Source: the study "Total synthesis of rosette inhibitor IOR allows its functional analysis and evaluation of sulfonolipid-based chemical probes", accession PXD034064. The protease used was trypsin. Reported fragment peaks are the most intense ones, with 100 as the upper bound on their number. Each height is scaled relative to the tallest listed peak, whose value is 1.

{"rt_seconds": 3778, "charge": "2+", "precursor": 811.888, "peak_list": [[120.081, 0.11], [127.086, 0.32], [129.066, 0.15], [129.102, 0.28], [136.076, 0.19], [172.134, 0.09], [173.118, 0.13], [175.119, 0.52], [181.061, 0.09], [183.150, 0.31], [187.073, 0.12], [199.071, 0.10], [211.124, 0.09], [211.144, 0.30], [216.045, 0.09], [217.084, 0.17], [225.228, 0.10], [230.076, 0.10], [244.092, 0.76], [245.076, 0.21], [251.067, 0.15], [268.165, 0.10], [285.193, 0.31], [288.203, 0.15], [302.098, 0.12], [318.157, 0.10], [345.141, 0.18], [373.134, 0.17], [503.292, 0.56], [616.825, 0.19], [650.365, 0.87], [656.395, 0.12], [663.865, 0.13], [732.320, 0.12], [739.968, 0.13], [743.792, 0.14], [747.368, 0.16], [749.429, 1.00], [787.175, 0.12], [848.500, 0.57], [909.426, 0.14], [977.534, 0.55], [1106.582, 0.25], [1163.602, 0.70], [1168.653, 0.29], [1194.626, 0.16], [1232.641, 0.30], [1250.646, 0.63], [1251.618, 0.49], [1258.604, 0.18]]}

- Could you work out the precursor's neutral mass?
  Subtract 1.00728 from the m/z and multiply the result by 2: 1621.761 Da.

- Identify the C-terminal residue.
  Arginine (R)

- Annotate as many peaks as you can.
  y6 (749.43), y5 (650.37), b3 (244.09), y10 (1163.60), y11 (1250.65), y7 (848.50), y4 (503.29), y8 (977.53), y1 (175.12), y9 (1106.58), internal DE (245.08), a4 (345.14), b4 (373.13), internal ES (217.08), y2 (288.20), b2 (129.07), internal GDE (302.10), internal GE (187.07), imm F (120.08), internal ES-H2O (199.07)

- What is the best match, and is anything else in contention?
  AGDESGEEVVFSQLR
Probability correct: 0.99

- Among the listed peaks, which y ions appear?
  y1, y2, y4, y5, y6, y7, y8, y9, y10 and y11.

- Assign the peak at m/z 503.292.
  What appears at m/z 503.292 is y4, namely the last 4 residues (SQLR), charge 1+.

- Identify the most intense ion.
  m/z 749.429 is identified as y6, representing the last 6 residues (VFSQLR), charge 1+.